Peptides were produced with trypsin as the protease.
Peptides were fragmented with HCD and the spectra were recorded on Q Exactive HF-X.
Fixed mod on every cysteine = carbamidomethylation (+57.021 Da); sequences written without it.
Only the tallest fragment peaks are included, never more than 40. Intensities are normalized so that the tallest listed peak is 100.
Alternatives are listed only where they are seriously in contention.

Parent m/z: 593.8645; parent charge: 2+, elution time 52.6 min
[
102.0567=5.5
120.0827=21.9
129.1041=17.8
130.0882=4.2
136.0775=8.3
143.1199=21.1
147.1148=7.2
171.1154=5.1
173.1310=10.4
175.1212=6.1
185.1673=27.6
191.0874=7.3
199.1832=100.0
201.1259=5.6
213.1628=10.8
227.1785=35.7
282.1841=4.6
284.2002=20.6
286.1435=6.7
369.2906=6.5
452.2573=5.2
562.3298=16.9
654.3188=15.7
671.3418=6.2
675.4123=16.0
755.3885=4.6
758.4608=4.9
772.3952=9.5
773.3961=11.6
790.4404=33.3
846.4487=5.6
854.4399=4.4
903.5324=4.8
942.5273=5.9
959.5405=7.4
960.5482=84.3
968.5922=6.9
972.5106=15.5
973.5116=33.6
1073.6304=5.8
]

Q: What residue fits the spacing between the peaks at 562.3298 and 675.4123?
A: The separation is 113.0825, consistent with leucine or isoleucine (L/I) at residue mass 113.0841.

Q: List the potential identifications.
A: LIGIDLGGTTVK [0.99]

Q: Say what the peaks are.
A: 199.1832: a2, 960.5482: y10, 227.1785: b2, 790.4404: y8, 143.1199: internal-IG-CO, 284.2002: b3, 129.1041: y1-H2O, 562.3298: y6, 675.4123: y7, 173.1310: internal-TV-CO, 147.1148: y1, 286.1435: internal-GID, 1073.6304: y11, 201.1259: internal-TV, 171.1154: internal-IG, 903.5324: y9, 130.0882: y1-NH3

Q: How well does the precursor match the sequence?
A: Using the theoretical m/z of 593.8557, one obtains an error of +14.8 ppm.

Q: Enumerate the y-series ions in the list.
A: y1, y6, y7, y8, y9, y10 and y11.